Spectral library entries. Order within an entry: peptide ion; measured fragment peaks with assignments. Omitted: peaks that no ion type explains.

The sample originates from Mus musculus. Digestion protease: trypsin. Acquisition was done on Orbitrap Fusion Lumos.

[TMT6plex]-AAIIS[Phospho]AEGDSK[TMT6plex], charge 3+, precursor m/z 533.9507
```
102.055 = 11 = imm. E
230.170 = 36 = tag ion
301.207 = 5 = b1
309.176 = 6 = y4-H2O²⁺
372.244 = 33 = b2
376.275 = 61 = y1
457.333 = 9 = a3
463.307 = 73 = y2
485.328 = 100 = b3
560.324 = 7 = y3-H2O
578.334 = 26 = y3
598.412 = 20 = b4
617.345 = 16 = y4-H2O
635.355 = 89 = y4
667.433 = 28 = b5-H3PO4
738.470 = 27 = b6-H3PO4
746.387 = 20 = y5-H2O
764.398 = 21 = y5
867.511 = 9 = b7-H3PO4
```
Probability correct: 99%

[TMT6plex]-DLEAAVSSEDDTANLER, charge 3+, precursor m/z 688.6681
```
102.055 = 6 = imm. E
175.118 = 12 = y1
189.086 = 4 = SE-CO internal
217.081 = 6 = SE internal
230.169 = 11 = tag ion
304.161 = 6 = y2
332.108 = 3 = SED internal
345.196 = 5 = b1
417.245 = 5 = y3
458.280 = 6 = b2
514.261 = 4 = y4-NH3
531.287 = 12 = y4
587.323 = 28 = b3
602.325 = 15 = y5
630.365 = 4 = a4
658.360 = 67 = b4
701.402 = 10 = a5
703.372 = 25 = y6
729.397 = 100 = b5
800.389 = 3 = y7-H2O
818.399 = 20 = y7
828.465 = 24 = b6
897.487 = 5 = b7-H2O
915.415 = 4 = y8-H2O
915.497 = 7 = b7
933.425 = 35 = y8
1044.458 = 5 = y9-H2O
1062.467 = 16 = y9
1149.500 = 19 = y10
1218.522 = 6 = y11-H2O
1236.532 = 29 = y11
```
Probability correct: 99%